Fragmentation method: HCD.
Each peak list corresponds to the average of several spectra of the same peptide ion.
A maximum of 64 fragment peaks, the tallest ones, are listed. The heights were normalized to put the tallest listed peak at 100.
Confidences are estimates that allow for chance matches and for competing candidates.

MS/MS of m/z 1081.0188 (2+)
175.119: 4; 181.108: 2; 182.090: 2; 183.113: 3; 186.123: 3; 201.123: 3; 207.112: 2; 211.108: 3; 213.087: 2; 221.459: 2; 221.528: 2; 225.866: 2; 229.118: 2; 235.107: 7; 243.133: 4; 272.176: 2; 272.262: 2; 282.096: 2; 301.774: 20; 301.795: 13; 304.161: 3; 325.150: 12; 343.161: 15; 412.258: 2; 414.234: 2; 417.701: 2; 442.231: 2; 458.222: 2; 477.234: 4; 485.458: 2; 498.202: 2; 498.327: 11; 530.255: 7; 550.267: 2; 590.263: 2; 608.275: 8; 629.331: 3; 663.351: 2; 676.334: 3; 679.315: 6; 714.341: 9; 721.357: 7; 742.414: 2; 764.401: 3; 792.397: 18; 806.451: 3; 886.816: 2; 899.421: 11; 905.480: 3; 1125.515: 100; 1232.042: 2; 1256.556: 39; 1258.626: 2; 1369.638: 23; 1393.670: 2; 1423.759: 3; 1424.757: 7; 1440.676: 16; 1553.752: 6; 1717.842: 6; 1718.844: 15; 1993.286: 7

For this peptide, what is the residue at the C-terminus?
That is arginine (R).

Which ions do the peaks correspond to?
175.119 (y1) | 207.112 (a2) | 235.107 (b2) | 243.133 (internal LE) | 304.161 (y2) | 477.234 (b4) | 530.255 (y4) | 590.263 (b5-H2O) | 608.275 (b5) | 714.341 (y6) | 721.357 (b6) | 764.401 (a7) | 792.397 (b7) | 899.421 (y9) | 905.480 (b8) | 1125.515 (y11) | 1256.556 (y12) | 1369.638 (y13) | 1440.676 (y14) | 1553.752 (y15)

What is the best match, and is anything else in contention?
AYLEMLALMPEGGAPSPEER [0.99]

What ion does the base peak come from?
mz=1125.515; ion=y11; description=the last 11 residues (PEGGAPSPEER), charge 1+

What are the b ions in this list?
b2, b4, b5, b6, b7 and b8.

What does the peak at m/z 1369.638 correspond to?
Peak at m/z 1369.638, assigned y13: the last 13 residues (LMPEGGAPSPEER), charge 1+.

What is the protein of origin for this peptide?
Ferric citrate uptake sigma factor FecI (fecI, P23484), residues 85 to 104.